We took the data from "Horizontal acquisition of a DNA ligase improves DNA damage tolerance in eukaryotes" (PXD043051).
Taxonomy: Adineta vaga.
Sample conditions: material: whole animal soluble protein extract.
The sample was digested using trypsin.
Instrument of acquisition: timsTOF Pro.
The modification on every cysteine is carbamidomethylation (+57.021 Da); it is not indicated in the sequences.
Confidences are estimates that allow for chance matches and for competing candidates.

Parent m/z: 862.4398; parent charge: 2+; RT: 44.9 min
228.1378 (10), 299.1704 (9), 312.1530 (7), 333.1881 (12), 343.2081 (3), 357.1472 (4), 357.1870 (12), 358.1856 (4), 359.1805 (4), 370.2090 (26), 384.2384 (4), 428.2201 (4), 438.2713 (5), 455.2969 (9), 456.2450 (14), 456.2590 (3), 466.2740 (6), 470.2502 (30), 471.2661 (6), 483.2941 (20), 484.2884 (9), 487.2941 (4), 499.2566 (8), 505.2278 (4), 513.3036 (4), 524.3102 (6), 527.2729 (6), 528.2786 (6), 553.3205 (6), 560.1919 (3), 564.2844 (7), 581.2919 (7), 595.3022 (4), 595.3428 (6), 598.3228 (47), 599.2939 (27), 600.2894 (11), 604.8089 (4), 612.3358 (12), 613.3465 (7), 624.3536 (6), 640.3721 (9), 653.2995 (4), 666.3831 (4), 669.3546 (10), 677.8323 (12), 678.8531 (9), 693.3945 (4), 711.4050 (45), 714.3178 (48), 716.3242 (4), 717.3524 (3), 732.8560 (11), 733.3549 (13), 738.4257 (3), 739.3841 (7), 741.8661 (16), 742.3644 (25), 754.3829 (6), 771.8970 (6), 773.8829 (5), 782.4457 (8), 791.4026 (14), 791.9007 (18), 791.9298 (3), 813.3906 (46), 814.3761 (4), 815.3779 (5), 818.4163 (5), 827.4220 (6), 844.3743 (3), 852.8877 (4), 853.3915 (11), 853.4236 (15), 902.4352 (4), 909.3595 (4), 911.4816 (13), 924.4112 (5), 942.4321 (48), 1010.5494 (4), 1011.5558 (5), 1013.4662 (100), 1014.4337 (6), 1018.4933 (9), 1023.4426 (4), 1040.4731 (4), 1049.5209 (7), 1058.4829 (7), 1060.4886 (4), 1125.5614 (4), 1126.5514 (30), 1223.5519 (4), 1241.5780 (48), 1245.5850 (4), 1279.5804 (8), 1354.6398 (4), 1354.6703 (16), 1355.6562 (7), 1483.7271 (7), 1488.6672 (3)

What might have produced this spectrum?
1. AAVQLDIAEVDEHTGR | 0.99

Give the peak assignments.
m/z 333.1881: y3
m/z 470.2502: y4
m/z 599.2939: y5
m/z 714.3178: y6
m/z 813.3906: y7
m/z 942.4321: y8
m/z 1013.4662: y9
m/z 1126.5514: y10
m/z 1241.5780: y11
m/z 1354.6703: y12
m/z 677.8323: y12(2+)
m/z 741.8661: y13(2+)
m/z 791.4026: y14(2+)
m/z 370.2090: b4
m/z 483.2941: b5
m/z 598.3228: b6
m/z 711.4050: b7
m/z 782.4457: b8
m/z 911.4816: b9
m/z 1010.5494: b10
m/z 1125.5614: b11
m/z 924.4112: y8-H2O
m/z 1223.5519: y11-H2O
m/z 732.8560: y13-H2O(2+)
m/z 733.3549: y13-NH3(2+)
m/z 818.4163: y15-NH3(2+)
m/z 466.2740: b5-NH3
m/z 581.2919: b6-NH3
m/z 693.3945: b7-H2O
m/z 455.2969: a5
m/z 853.4236: parent-H2O(2+)
m/z 299.1704: int(AVQ)
m/z 456.2450: int(VQLD)
m/z 742.3644: y13(2+) isotope
m/z 791.9007: y14(2+) isotope
m/z 1011.5558: b10 isotope

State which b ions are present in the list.
b4, b5, b6, b7, b8, b9, b10 and b11.